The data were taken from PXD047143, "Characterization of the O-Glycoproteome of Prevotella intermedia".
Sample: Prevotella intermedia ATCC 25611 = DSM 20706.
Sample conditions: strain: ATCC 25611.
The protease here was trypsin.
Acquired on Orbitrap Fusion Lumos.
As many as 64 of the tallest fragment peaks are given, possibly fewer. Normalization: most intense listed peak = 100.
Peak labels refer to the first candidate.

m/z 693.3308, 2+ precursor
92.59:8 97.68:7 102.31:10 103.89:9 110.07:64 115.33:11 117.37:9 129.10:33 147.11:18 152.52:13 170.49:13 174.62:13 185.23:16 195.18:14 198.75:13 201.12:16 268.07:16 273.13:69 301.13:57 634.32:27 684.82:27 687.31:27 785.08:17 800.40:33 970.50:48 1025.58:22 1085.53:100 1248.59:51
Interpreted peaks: 110.07 imm. H, 273.13 a2, 301.13 b2, 687.31 y6, 800.40 y7, 970.50 y9, 1085.53 y10, 1248.59 y11
Likeliest peptide: HYDGLLNSGH[Oxidation]TR
P(correct): 35%
Alternative assignments: -
Neutral mass: 1384.647 Da